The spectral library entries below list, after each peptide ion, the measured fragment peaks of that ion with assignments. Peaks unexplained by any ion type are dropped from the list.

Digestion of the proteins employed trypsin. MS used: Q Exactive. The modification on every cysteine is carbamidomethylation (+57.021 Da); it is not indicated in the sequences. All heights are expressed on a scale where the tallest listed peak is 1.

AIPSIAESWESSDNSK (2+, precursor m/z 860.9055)
768.852;1.00 y14++
1239.520;0.69 y11
1039.441;0.64 y9
157.135;0.39 a2
185.093;0.39 int. PS
280.167;0.37 int. IPS-H2O
1168.480;0.33 y10
637.288;0.30 y6
1439.640;0.27 y13
369.216;0.27 b4
766.334;0.27 y7
952.417;0.27 y8
298.179;0.24 int. IPS
1536.696;0.23 y14
498.257;0.12 int. PSIAE
550.250;0.12 y5
1352.597;0.12 y12
185.130;0.09 b2
759.847;0.09 y14-H2O++
167.083;0.07 int. PS-H2O
Conf.: 0.99

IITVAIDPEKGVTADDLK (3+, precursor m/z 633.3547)
199.181;1.00 a2
836.448;0.62 y16++
736.388;0.40 y14++
227.176;0.38 b2
586.814;0.36 y11++
1172.621;0.36 y11
260.198;0.34 y2
173.129;0.30 int. TV-CO
272.161;0.29 int. TVA
201.124;0.25 int. TV
818.429;0.19 y8
785.923;0.17 y15++
147.113;0.17 y1
1287.649;0.16 y12
644.331;0.15 y12++
700.868;0.11 y13++
892.991;0.11 y17++
310.215;0.10 b3-H2O
662.335;0.10 y6
328.225;0.10 b3
300.156;0.09 int. AID
946.524;0.09 y9
355.200;0.08 int. PEK
385.247;0.08 int. ITVA
375.225;0.08 y3
227.104;0.07 int. PE
561.292;0.05 y5
Conf.: 0.99

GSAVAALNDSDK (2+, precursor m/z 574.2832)
833.405;1.00 y8
198.088;0.71 b3-H2O
762.368;0.53 y7
216.099;0.41 b3
691.330;0.27 y6
287.174;0.25 a4
578.245;0.22 y5
143.119;0.21 int. AV-CO
932.473;0.17 y9
315.168;0.14 b4
171.114;0.13 int. AV
349.174;0.12 y3
464.201;0.10 y4
86.097;0.09 imm(L/I)
145.062;0.07 b2
358.213;0.06 a5
129.103;0.05 y1-H2O
565.286;0.05 prec-H2O++
242.151;0.05 int. AVA
386.204;0.05 b5
262.142;0.05 y2
147.113;0.04 y1
1003.513;0.04 y10
297.158;0.04 b4-H2O
117.067;0.04 a2
368.194;0.03 b5-H2O
228.137;0.03 int. LN
432.140;0.03 int. NDSD
Conf.: 0.99